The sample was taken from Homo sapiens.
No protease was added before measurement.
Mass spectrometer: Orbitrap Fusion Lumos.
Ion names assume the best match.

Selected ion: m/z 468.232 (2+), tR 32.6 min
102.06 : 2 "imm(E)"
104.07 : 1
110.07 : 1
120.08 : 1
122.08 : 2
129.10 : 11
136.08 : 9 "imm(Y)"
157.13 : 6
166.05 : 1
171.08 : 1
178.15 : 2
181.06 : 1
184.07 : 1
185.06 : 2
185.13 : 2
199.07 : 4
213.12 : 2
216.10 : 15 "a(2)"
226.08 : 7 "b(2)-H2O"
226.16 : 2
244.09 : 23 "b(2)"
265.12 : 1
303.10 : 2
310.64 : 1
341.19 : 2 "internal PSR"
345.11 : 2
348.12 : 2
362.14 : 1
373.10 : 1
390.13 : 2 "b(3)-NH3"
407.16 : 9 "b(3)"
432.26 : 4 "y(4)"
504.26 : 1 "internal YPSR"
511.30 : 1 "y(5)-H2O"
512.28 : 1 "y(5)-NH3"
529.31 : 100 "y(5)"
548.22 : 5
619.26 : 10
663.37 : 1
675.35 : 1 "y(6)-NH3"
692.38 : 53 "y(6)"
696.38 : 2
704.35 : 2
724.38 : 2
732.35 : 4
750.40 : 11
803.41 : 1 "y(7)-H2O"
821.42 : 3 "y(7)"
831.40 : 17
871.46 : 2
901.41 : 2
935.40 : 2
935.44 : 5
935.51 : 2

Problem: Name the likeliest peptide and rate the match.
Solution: {"NEYPSRVA": "high"}